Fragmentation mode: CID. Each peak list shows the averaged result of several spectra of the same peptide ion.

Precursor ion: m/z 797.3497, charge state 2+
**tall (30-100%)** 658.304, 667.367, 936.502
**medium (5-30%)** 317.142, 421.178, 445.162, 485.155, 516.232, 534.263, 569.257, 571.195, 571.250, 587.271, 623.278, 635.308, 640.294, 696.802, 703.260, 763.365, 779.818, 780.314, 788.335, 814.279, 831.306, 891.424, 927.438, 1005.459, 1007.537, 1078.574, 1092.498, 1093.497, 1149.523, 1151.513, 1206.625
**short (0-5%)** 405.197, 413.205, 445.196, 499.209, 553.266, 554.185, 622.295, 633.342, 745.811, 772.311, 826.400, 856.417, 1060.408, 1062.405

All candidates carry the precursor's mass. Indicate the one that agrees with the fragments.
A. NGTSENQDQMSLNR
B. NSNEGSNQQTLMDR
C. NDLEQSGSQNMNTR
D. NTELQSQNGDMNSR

The answer is B, NSNEGSNQQTLMDR. Per candidate, the matched b and y ions number 1 for A, 13 for B, 2 for C and 0 for D.

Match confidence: secure, 99%
Peak labels: y3 (421.18), b4 (445.16), b5-NH3 (485.16), y4 (534.26), b6-H2O (571.20), y5 (635.31), y12^2+ (696.80), b7 (703.26), y6 (763.37), prec-H2O^2+ (788.34), b8-NH3 (814.28), b8 (831.31), y7 (891.42), y8 (1005.46), b10 (1060.41), y9 (1092.50), y9 isotope (1093.50), y10 (1149.52)